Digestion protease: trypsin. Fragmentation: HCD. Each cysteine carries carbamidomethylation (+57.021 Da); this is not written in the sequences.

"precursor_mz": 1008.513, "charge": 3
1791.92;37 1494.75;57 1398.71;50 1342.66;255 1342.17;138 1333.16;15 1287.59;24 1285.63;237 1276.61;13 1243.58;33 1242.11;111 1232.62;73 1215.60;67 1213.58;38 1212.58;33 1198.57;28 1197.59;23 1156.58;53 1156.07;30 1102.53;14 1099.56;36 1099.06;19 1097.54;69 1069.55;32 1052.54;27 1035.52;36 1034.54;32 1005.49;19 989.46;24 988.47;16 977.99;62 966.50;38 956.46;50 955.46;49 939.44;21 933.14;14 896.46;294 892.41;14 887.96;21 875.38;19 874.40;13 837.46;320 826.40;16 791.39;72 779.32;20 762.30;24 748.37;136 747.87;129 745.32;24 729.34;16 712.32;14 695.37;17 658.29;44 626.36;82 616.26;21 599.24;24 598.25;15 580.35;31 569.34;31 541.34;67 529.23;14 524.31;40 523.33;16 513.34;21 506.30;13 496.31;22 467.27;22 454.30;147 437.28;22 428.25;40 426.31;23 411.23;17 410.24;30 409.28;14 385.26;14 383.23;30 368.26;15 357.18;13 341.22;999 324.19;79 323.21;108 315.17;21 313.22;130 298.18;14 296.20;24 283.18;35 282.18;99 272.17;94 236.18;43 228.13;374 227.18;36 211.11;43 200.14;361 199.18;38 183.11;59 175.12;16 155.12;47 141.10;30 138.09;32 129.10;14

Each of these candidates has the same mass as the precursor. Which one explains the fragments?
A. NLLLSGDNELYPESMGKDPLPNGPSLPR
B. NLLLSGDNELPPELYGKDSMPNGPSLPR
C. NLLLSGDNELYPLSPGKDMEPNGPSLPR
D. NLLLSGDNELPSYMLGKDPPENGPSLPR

C; NLLLSGDNELYPLSPGKDMEPNGPSLPR. The b and y ion matches total 26 for A, 22 for B, 31 for C and 22 for D.

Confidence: confident, 99%
Fragment matches: y1 +R at 175.12, y2 +P at 272.17, y3 +L at 385.26, y5 +PS at 569.34, y6 +G at 626.36, y8 +PN at 837.46, y9 +E at 966.50, y10 +M at 1097.54, y11 +D at 1212.58, y14 +PGK at 1494.75, y14(2+) at 747.87, y15(2+) +S at 791.39, y17 +PL at 1791.92, y17(2+) at 896.46, y18(2+) +Y at 977.99, y19(2+) +L at 1034.54, y20(2+) +E at 1099.06, y21(2+) +N at 1156.07, y22(2+) +D at 1213.58, y23(2+) +G at 1242.11, y24(2+) +S at 1285.63, y25(2+) +L at 1342.17, y26(2+) +L at 1398.71, b2 +NL at 228.13, b3 +L at 341.22, b4 +L at 454.30, b5 +S at 541.34, b9 at 956.46, b10 +L at 1069.55, b11 +Y at 1232.62, b24(2+) at 1276.61, y17-NH3(2+) at 887.96, y25-H2O(2+) at 1333.16, b2-NH3 at 211.11, b3-H2O at 323.21, b3-NH3 at 324.19, b4-NH3 at 437.28, b5-H2O at 523.33, b5-NH3 at 524.31, b6-H2O at 580.35, b7-H2O at 695.37, b9-NH3 at 939.44, b10-NH3 at 1052.54, b11-NH3 at 1215.60, a2 at 200.14, a3 at 313.22, a4 at 426.31, a5 at 513.34, internal LL-CO at 199.18, internal LL at 227.18, internal PGK at 283.18, internal PLS at 298.18, internal NEL at 357.18, internal PGKDME at 658.29, y14(2+) iso1 at 748.37, y20(2+) iso1 at 1099.56, y21(2+) iso1 at 1156.58, y25(2+) iso1 at 1342.66